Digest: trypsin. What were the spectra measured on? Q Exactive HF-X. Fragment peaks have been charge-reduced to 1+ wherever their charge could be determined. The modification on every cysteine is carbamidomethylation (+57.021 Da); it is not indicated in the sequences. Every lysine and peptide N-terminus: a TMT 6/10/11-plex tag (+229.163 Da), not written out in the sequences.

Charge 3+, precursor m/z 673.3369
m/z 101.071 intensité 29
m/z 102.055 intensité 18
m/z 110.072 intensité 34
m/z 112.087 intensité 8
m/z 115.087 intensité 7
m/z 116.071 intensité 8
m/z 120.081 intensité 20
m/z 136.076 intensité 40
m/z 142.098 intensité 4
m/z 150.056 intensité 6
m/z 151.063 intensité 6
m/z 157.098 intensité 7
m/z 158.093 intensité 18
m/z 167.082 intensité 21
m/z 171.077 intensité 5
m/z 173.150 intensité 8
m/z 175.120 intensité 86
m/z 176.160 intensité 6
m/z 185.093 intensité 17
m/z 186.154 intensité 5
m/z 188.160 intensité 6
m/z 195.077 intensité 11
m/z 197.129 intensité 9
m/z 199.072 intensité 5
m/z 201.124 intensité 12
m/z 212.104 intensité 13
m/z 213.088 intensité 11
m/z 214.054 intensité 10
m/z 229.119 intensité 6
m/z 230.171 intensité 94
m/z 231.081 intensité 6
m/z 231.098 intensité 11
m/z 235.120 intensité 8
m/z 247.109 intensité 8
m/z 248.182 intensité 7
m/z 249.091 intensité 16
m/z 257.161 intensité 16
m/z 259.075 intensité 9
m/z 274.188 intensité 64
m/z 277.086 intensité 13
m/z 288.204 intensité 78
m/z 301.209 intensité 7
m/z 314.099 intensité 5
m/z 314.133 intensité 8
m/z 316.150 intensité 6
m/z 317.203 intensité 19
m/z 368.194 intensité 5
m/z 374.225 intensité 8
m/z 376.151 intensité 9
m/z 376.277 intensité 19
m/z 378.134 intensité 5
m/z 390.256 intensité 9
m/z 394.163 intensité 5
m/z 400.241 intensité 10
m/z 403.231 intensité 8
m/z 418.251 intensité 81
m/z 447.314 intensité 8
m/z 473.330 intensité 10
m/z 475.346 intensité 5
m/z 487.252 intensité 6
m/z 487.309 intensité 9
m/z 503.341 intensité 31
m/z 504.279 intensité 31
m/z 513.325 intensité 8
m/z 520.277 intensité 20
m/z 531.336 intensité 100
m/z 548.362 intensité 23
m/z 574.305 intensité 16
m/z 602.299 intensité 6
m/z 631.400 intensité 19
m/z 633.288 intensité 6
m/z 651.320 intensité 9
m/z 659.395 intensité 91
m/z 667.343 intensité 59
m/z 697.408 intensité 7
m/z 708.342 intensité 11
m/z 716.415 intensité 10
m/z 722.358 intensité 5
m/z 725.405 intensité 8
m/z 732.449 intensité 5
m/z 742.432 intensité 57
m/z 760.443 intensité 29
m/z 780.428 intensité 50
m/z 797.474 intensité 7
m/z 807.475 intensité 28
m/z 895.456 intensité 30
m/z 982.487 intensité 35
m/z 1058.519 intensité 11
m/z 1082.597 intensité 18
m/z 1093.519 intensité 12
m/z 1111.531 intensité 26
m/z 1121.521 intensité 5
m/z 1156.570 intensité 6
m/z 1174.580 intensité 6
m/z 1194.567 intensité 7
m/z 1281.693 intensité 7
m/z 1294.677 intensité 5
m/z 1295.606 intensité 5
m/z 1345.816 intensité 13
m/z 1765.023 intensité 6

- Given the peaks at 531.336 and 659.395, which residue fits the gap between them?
  Gap: 128.059 | Match: glutamine (Q) | Residue mass: 128.059

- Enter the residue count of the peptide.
  15 residues.

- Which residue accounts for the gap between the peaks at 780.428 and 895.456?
  It works out to 115.028, which fits aspartate (D) (residue mass 115.027).

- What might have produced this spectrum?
  #1 STLQTM(+15.99)ESDIYTEVR (99%)

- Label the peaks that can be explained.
  immonium Q (101.07) | immonium E (102.06) | immonium R-NH3 (112.09) | immonium Y (136.08) | y1-NH3 (158.09) | y1 (175.12) | int. DI-CO (201.12) | int. TE-H2O (213.09) | int. DI (229.12) | cleaved tag (230.17) | int. TM(+15.99)-H2O (231.08) | int. TE (231.10) | int. TM(+15.99) (249.09) | y2-NH3 (257.16) | int. M(+15.99)E-H2O (259.08) | y2 (274.19) | int. M(+15.99)E (277.09) | int. SDI (316.15) | b1 (317.20) | int. YTE-H2O (376.15) | int. TM(+15.99)E (378.13) | a2 (390.26) | int. YTE (394.16) | b2-H2O (400.24) | y3 (403.23) | b2 (418.25) | y4-NH3 (487.25) | a3 (503.34) | y4 (504.28) | b3-H2O (513.33) | b3 (531.34) | a4 (631.40) | b4 (659.40) | y5 (667.34) | a5 (732.45) | b5-H2O (742.43) | b5 (760.44) | y6 (780.43) | y7 (895.46) | y8 (982.49) | y9-H2O (1093.52) | y9 (1111.53) | b9-CH4SO (1174.58) | y10-CH4SO (1194.57)

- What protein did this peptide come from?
  Cytoskeleton-associated protein 4 (CKAP4, Q07065), residues 312 to 326.

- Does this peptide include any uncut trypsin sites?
  Missed sites: 0.

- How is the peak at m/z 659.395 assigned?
  The signal at m/z 659.395 is annotated b4: the first 4 residues (STLQ), charge 1+.